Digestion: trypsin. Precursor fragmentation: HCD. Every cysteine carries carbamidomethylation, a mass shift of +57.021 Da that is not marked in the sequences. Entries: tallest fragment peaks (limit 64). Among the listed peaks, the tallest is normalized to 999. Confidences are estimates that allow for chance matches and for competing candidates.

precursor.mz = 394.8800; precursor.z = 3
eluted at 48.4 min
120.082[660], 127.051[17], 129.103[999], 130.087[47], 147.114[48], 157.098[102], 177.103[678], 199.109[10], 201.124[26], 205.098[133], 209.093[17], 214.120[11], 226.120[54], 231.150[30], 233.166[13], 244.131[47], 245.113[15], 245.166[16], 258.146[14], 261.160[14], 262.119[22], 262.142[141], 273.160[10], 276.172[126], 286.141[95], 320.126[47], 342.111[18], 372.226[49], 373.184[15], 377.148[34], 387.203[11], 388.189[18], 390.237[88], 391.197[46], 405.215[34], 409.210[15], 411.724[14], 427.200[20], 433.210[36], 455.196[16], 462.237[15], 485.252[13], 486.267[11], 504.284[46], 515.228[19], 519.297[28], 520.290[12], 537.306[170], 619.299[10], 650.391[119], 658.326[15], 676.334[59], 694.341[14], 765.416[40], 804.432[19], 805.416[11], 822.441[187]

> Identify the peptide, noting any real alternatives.
GVGFGDIFKDK [confident]

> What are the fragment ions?
imm(F) = 120.082; a2 = 129.103; y1-NH3 = 130.087; y1 = 147.114; b2 = 157.098; internal-GF-CO = 177.103; internal-GF = 205.098; b3 = 214.120; internal-IF-CO = 233.166; y2-H2O = 244.131; y2-NH3 = 245.113; internal-IF = 261.160; internal-GFG = 262.119; y2 = 262.142; internal-FK = 276.172; internal-GDI = 286.141; internal-FGD = 320.126; y3-H2O = 372.226; internal-GFGD = 377.148; y3 = 390.237; internal-FKD = 391.197; y7++ = 411.724; internal-FGDI = 433.210; internal-DIFK = 504.284; b6-H2O = 515.228; y4-H2O = 519.297; y4 = 537.306; y5 = 650.391; y6 = 765.416; y7-H2O = 804.432; y7-NH3 = 805.416; y7 = 822.441

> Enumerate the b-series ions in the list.
b2 and b3.

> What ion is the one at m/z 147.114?
The ion y1 gives the peak at m/z 147.114; it corresponds to the last residue (K), charge 1+.

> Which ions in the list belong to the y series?
y1, y2, y3, y4, y5, y6 and y7.

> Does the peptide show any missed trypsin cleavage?
It contains 1, located after K9.